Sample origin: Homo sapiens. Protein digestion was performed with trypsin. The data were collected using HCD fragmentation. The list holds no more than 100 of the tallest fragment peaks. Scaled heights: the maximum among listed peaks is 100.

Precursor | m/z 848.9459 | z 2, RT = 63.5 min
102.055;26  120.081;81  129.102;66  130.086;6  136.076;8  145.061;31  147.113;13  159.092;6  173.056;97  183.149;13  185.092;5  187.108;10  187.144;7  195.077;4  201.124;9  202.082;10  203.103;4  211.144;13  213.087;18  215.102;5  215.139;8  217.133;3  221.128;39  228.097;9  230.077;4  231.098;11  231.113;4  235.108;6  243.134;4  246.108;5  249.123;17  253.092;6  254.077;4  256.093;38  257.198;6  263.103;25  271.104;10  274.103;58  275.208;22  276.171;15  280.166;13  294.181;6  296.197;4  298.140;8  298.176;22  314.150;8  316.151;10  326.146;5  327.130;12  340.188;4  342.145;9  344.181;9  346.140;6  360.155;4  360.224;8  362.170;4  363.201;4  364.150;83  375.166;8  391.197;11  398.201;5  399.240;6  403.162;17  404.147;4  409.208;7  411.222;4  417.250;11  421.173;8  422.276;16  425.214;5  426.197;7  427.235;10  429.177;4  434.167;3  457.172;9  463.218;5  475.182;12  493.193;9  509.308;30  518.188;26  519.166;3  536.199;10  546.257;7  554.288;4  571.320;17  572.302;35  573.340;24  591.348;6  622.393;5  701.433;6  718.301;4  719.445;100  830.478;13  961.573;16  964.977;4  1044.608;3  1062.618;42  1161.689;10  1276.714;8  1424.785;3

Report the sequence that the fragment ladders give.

At charge 2+, a precursor m/z of 848.9459 gives a neutral mass of 1695.877 Da.

y ladder, read from the C-terminal end, beginning with water plus a proton (19.018):
y1 147.113: +128.095 = K
y2 275.208: +128.095 = K
y3 422.276: +147.068 = F
y4 509.308: +87.032 = S
y5 622.393: +113.085 = L/I
y6 719.445: +97.052 = P
y8 961.573: +242.128 = a gap that fits E + L/I, or K + N (order open)
y9 1062.618: +101.045 = T
y10 1161.689: +99.071 = V
y11 1276.714: +115.025 = D
MH+ exceeds the last y ion by 420.17, corresponding to a gap, not read here

b ladder (N-terminus first), start = proton (1.007):
b(n) 173.056: +172.049 = a gap that fits D + G (order open)
b(n) 274.103: +101.047 = T
b(n) 421.173: +147.070 = F
b(n) 536.199: +115.026 = D

Reading, N- to C-terminus: <172.049>TFDVT<242.128>PLSFKK (unresolved stretches are given as masses). L = Leu or Ile.

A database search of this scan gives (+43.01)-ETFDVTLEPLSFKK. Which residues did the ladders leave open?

The gap of 172.049 is (+43.01)-E, calculated 172.048.
The gap of 242.128 is LE, calculated 242.127.
Its calculated mass is 1695.872 Da, and the precursor gives 1695.877.

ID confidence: 0.99
Peak assignments: [(147.113, "y1"), (275.208, "y2"), (422.276, "y3"), (509.308, "y4"), (622.393, "y5"), (719.445, "y6"), (961.573, "y8"), (1062.618, "y9"), (1161.689, "y10"), (1276.714, "y11"), (173.056, "b1"), (274.103, "b2"), (421.173, "b3"), (536.199, "b4"), (129.102, "y1-H2O"), (130.086, "y1-NH3"), (257.198, "y2-H2O"), (701.433, "y6-H2O"), (830.478, "y7-H2O"), (1044.608, "y9-H2O"), (256.093, "b2-H2O"), (403.162, "b3-H2O"), (518.188, "b4-H2O"), (718.301, "b6-H2O"), (145.061, "a1"), (246.108, "a2"), (183.149, "PL-CO internal"), (187.108, "DV-CO internal"), (187.144, "TL-CO internal"), (201.124, "VT internal"), (211.144, "PL internal"), (215.102, "DV internal"), (215.139, "TL internal"), (221.128, "TF-CO internal"), (231.113, "TF-H2O internal"), (235.108, "SF internal"), (243.134, "LE internal"), (249.123, "TF internal"), (263.103, "FD internal"), (276.171, "FK internal"), (280.166, "PLS-H2O internal"), (298.140, "DVT-H2O internal"), (298.176, "PLS internal"), (316.151, "DVT internal"), (340.188, "LEP internal"), (344.181, "TLE internal"), (346.140, "TFD-H2O internal"), (362.170, "FDV internal"), (363.201, "SFK internal"), (364.150, "TFD internal"), (463.218, "TFDV internal"), (573.340, "PLSFK internal"), (102.055, "immonium E"), (120.081, "immonium F")]